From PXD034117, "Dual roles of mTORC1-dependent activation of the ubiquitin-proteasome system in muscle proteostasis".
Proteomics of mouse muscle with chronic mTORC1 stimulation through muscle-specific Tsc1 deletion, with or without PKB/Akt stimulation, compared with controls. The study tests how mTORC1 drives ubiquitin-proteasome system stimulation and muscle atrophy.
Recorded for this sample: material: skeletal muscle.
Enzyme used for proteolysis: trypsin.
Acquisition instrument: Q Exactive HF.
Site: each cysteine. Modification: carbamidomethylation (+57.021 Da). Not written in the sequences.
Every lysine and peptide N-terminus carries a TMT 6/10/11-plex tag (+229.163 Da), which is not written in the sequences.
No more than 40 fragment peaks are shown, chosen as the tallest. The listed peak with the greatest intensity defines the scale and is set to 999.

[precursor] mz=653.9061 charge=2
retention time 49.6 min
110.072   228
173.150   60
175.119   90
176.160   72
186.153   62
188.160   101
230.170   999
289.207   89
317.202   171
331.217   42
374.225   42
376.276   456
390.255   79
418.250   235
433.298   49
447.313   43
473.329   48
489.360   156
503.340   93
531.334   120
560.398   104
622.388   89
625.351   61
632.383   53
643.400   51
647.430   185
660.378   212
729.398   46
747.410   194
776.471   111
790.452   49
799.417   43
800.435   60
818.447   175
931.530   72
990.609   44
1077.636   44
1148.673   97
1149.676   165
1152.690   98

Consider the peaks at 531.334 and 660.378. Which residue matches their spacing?
Peak-to-peak difference 129.044; matches glutamate (E), residue mass 129.043.

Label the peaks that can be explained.
whole tag 230.170 | a1 289.207 | b1 317.202 | y1 376.276 | a2 390.255 | b2 418.250 | y2 489.360 | a3 503.340 | b3 531.334 | y3 560.398 | a4 632.383 | y4 647.430 | b4 660.378 | b5-H2O 729.398 | b5 747.410 | y5 776.471 | a6 790.452 | b6-H2O 800.435 | b6 818.447 | b7 931.530 | y7 990.609

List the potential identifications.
{"STIESALK": "99%"}